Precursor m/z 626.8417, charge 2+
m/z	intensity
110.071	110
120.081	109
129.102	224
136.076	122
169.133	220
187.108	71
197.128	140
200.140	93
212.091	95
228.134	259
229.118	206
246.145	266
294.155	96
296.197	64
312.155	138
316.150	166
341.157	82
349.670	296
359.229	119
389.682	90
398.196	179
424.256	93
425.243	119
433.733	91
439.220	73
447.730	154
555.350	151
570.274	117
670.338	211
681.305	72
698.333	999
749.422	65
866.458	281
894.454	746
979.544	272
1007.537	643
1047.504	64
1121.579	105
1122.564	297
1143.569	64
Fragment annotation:
246.145  y2
359.229  y3
555.350  y5
570.274  b5
698.333  b6
349.670  b6++
398.196  b7++
894.454  b8
447.730  b8++
1007.537  b9
1121.579  b10
228.134  y2-H2O
229.118  y2-NH3
681.305  b6-NH3
341.157  b6-NH3++
389.682  b7-NH3++
439.220  b8-NH3++
670.338  a6
866.458  a8
979.544  a9
169.133  internal-PV-CO
197.128  internal-PV
424.256  internal-PVLN
Best match: NRGQNQPVLNI
Posterior probability: 99%
Monoisotopic mass: 1251.6684 Da
Intensity explained: 74%
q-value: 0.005
Protein match: Carbamoyl-phosphate synthase [ammonia], mitochondrial (CPS1, P31327)
Protein positions: 315-325
Order not shown by the fragments: N1-N5

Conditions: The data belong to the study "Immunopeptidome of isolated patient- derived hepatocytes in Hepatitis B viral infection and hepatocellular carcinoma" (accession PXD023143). Organism(s): Homo sapiens. Experimental condition: extract: HLA-I bound peptides (immunoprecipitation). Which protease was used? None; the peptides were measured undigested. Recorded with HCD fragmentation (instrument: Orbitrap Fusion Lumos).